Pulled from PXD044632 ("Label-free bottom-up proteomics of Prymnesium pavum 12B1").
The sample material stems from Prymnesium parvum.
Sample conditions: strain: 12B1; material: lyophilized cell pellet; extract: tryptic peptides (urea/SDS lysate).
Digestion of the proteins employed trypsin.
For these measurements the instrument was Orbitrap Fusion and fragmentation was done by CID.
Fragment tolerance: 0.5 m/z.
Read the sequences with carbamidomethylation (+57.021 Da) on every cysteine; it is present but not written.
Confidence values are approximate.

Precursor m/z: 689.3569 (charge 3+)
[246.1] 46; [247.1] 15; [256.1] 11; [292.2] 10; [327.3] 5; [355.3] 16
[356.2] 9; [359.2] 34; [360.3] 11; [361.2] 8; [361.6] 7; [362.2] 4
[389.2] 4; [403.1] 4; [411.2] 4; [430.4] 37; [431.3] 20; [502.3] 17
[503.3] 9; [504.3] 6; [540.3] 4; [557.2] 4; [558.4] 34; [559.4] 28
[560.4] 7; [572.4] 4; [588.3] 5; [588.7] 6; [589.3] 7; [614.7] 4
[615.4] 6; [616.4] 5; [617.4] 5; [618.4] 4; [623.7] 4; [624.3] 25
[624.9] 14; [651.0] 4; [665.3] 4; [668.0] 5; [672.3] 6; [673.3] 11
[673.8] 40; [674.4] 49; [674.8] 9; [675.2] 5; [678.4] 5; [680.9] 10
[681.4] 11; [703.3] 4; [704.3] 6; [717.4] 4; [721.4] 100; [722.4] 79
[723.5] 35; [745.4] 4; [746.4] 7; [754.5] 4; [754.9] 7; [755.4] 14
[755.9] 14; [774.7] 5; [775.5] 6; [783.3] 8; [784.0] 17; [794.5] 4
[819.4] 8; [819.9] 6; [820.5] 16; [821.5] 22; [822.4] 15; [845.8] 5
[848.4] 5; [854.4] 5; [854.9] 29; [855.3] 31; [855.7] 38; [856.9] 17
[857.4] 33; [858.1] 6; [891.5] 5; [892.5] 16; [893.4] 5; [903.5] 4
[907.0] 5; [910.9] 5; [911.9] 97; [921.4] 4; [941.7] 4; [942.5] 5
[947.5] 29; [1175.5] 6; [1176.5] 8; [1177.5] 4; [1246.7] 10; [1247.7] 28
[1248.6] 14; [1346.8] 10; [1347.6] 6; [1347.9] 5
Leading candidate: ALAVFGGTGGTGGEAVYQALAR (prob. 0.99)
Modified residues: none; Molecular formula: C91H144N26O29; Theoretical neutral mass: 2065.0593 Da; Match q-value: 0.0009; Precursor neutral mass: 2065.049 Da; Peptide ends: one end was not made by the enzyme; Order not shown by the fragments: A1-L2, G7-T8, G9-E14, A21-R22
What each peak is: 246.1 y2 | 256.1 b3 | 327.3 a4 | 355.3 b4 | 359.2 y3 | 360.3 y3 13C | 430.4 y4 | 502.3 b5 | 558.4 y5 | 624.3 b15^2 | 673.8 b16^2 | 717.4 b8 | 721.4 y6 | 754.5 y16^2 | 819.4 b18^2 | 820.5 y7 | 854.9 b19^2 | 891.5 y8 | 941.7 y20^2 | 1246.7 b15